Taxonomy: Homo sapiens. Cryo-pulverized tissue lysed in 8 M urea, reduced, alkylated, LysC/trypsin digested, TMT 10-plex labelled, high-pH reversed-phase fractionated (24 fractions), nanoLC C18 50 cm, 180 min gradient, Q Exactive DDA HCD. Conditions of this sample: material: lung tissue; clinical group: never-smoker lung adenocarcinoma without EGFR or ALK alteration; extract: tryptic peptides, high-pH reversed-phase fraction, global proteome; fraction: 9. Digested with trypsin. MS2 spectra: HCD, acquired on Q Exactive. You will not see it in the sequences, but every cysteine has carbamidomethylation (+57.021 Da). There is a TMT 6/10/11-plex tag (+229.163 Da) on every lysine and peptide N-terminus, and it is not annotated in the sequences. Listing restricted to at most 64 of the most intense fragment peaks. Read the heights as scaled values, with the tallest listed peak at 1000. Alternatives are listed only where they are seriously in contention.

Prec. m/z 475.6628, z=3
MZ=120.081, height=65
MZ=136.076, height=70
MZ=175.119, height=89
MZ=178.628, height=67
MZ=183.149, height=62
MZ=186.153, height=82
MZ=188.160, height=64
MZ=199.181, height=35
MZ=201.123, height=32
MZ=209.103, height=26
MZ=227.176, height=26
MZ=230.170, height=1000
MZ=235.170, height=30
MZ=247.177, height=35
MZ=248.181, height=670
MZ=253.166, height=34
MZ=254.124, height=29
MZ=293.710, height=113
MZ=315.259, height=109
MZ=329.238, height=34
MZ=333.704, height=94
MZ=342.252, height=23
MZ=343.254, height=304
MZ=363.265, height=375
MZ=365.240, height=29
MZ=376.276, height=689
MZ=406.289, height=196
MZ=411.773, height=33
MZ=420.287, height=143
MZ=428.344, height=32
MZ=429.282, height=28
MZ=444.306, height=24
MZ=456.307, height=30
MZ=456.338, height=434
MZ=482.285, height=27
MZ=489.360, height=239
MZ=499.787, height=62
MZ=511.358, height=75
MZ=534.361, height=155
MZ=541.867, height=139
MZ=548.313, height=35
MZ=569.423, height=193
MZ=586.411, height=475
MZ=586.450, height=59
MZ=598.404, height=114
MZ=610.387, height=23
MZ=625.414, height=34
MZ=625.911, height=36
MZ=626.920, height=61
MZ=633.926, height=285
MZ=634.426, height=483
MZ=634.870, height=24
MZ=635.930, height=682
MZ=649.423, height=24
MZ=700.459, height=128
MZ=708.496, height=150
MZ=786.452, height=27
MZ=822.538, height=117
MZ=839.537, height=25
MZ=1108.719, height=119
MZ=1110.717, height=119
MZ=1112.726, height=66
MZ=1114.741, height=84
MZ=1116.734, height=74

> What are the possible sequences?
IIIRNPIK (99%)

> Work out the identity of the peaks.
| m/z | ion |
|---|---|
| 376.276 | y1 |
| 489.360 | y2 |
| 586.411 | y3 |
| 293.710 | y3^2 |
| 700.459 | y4 |
| 541.867 | y7^2 |
| 343.254 | b1 |
| 456.338 | b2 |
| 569.423 | b3 |
| 363.265 | b4^2 |
| 420.287 | b5^2 |
| 839.537 | y5-NH3 |
| 708.496 | b4-NH3 |
| 822.538 | b5-NH3 |
| 411.773 | b5-NH3^2 |
| 315.259 | a1 |
| 428.344 | a2 |
| 199.181 | internal II-CO |
| 227.176 | internal II |
| 230.170 | intact tag |

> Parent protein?
RNA-binding protein 15 (RBM15, Q96T37), residues 438 to 445.